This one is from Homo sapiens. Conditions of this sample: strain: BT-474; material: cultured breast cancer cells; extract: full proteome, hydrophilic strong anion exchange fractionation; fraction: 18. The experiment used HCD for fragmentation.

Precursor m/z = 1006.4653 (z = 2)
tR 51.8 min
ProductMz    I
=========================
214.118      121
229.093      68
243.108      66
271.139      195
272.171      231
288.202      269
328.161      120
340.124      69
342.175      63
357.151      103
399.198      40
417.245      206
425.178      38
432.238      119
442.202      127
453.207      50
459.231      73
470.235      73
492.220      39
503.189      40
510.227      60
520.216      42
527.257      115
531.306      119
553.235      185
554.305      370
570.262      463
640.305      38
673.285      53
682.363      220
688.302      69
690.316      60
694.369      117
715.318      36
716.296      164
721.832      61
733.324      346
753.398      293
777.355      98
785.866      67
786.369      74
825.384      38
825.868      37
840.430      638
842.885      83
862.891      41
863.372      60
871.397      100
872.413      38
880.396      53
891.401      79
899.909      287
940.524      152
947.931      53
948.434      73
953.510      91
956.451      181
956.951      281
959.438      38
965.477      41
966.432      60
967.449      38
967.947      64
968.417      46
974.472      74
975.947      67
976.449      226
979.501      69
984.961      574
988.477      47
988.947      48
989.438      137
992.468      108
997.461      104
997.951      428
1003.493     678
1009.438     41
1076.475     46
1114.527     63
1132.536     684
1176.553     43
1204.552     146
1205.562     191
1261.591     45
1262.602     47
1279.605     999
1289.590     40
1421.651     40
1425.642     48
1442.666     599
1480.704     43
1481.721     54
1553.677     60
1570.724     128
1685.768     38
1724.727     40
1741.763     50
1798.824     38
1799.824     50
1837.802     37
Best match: (+43.01)-GLGGNQYFEYSAQHEIR
Estimated probability: 99%
Alternative assignments: none in contention
Mods: carbamylation on the N-terminus; Elemental formula: C88H126N26O29; Error: -1.2 ppm; Explained intensity: 70%; Cleavages seen: 16 of 16; Protein: Polypeptide N-acetylgalactosaminyltransferase 3 (GALNT3, Q14435); Position in protein: 537-553
Ions assigned:
1279.605  y10
1132.536  y9
1003.493  y8
840.430  y7
1442.666  y11
570.262  b6
997.951  p-NH3++
554.305  y4
733.324  b7
753.398  y6
899.909  y15++
956.951  y16++ isotope
288.202  y2
682.363  y5
417.245  y3
271.139  b3
553.235  b6-NH3
956.451  y16++
716.296  b7-NH3
1570.724  y12
442.202  b5
214.118  b2
328.161  b4
997.461  p-H2O++
357.151  GGNQ internal
871.397  y14++
777.355  y12-NH3++
842.885  y13++
891.401  y15-NH3++
786.369  y12++ isotope
948.434  y16-NH3++ isotope
229.093  GGN internal
785.866  y12++
243.108  NQ internal
1114.527  y9-H2O
342.175  LGGN internal
721.832  y11++
863.372  b8-NH3
947.931  y16-NH3++
880.396  b8
1799.824  y15 isotope
1425.642  y11-NH3
1262.602  y10-H2O isotope
1261.591  y10-H2O
1009.438  b9
862.891  y14-NH3++
1724.727  b15
640.305  y10++
1798.824  y15
425.178  b5-NH3
1837.802  b16
715.318  b7-H2O